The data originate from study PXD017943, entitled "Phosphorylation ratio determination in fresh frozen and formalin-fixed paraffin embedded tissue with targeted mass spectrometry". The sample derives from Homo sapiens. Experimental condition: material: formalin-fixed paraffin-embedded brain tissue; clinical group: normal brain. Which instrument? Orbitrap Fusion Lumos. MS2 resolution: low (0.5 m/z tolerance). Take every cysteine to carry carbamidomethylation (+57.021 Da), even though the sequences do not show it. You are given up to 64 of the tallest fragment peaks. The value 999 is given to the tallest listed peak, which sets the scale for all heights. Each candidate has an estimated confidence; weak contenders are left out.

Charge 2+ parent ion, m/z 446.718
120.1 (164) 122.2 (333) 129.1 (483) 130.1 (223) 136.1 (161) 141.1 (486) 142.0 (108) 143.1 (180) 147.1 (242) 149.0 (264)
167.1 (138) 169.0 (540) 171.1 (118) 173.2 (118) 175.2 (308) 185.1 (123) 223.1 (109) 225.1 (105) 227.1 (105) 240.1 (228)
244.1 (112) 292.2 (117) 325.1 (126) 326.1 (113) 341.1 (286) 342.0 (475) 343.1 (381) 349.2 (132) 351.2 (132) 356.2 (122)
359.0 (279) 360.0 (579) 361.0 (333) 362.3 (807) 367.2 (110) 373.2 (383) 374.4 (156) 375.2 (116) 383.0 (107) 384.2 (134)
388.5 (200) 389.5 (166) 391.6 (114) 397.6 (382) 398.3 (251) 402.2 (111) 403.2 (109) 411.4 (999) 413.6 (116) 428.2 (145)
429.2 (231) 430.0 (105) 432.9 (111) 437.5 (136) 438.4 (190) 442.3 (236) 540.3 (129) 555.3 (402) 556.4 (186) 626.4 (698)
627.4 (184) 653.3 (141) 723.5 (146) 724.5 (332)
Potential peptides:
  APATPVT(+79.97)R: 50%
  APAT(+79.97)PVTR: 45%
Source protein: Nascent polypeptide-associated complex subunit alpha, muscle-specific form (NACA, E9PAV3)
Precursor neutral mass: 891.421 Da
Marked peaks for the leading candidate:
120.1 (164)(unassigned) 122.2 (333)(unassigned) 129.1 (483)(unassigned) 130.1 (223)(unassigned) 136.1 (161)(unassigned) 141.1 (486)(a2) 142.0 (108)(unassigned) 143.1 (180)(unassigned) 147.1 (242)(unassigned) 149.0 (264)(unassigned)
167.1 (138)(unassigned) 169.0 (540)(b2) 171.1 (118)(unassigned) 173.2 (118)(unassigned) 175.2 (308)(y1) 185.1 (123)(unassigned) 223.1 (109)(unassigned) 225.1 (105)(unassigned) 227.1 (105)(unassigned) 240.1 (228)(b3)
244.1 (112)(unassigned) 292.2 (117)(unassigned) 325.1 (126)(unassigned) 326.1 (113)(unassigned) 341.1 (286)(b4) 342.0 (475)(unassigned) 343.1 (381)(unassigned) 349.2 (132)(unassigned) 351.2 (132)(unassigned) 356.2 (122)(y2)
359.0 (279)(unassigned) 360.0 (579)(unassigned) 361.0 (333)(unassigned) 362.3 (807)(unassigned) 367.2 (110)(unassigned) 373.2 (383)(unassigned) 374.4 (156)(unassigned) 375.2 (116)(unassigned) 383.0 (107)(unassigned) 384.2 (134)(unassigned)
388.5 (200)(unassigned) 389.5 (166)(unassigned) 391.6 (114)(unassigned) 397.6 (382)(p-H3PO4++) 398.3 (251)(unassigned) 402.2 (111)(unassigned) 403.2 (109)(unassigned) 411.4 (999)(y7++) 413.6 (116)(unassigned) 428.2 (145)(unassigned)
429.2 (231)(unassigned) 430.0 (105)(unassigned) 432.9 (111)(unassigned) 437.5 (136)(unassigned) 438.4 (190)(unassigned) 442.3 (236)(unassigned) 540.3 (129)(unassigned) 555.3 (402)(y5-H3PO4) 556.4 (186)(y5-H3PO4 iso1) 626.4 (698)(y6-H3PO4)
627.4 (184)(y6-H3PO4 iso1) 653.3 (141)(y5) 723.5 (146)(y7-H3PO4) 724.5 (332)(y6)